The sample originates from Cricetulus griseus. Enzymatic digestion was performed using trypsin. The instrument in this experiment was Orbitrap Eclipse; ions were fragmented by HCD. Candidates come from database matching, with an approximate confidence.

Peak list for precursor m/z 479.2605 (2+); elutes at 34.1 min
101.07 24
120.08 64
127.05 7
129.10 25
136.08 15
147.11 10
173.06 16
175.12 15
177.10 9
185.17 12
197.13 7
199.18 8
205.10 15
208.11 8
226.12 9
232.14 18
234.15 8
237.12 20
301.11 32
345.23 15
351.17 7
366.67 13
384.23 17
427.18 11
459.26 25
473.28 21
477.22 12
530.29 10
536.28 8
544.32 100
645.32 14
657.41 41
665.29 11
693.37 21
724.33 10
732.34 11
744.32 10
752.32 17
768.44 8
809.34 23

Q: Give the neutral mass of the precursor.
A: It comes to 956.506 Da, via (m/z − 1.00728) × 2.

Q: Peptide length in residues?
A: 9 residues.

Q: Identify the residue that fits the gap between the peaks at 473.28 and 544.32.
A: The gap equals 71.04 and corresponds to alanine (A), which has a residue mass of 71.04.

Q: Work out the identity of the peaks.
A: 175.12 [y1 +R] | 232.14 [y2 +G] | 345.23 [y3 +L] | 473.28 [y4 +Q] | 544.32 [y5 +A] | 657.41 [y6 +I] | 173.06 [b2 +GD] | 301.11 [b3 +Q] | 768.44 [y7-17] | 101.07 [imm. Q]

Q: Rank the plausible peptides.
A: GDQIAQLGR [high, 99%]
Likely interfering peptide: FGSGMNMGR, 2+, precursor 478.71. Ions: 205.10 [b2] | 477.22 [y4] | 665.29 [y6] | 752.32 [y7] | 809.34 [y8]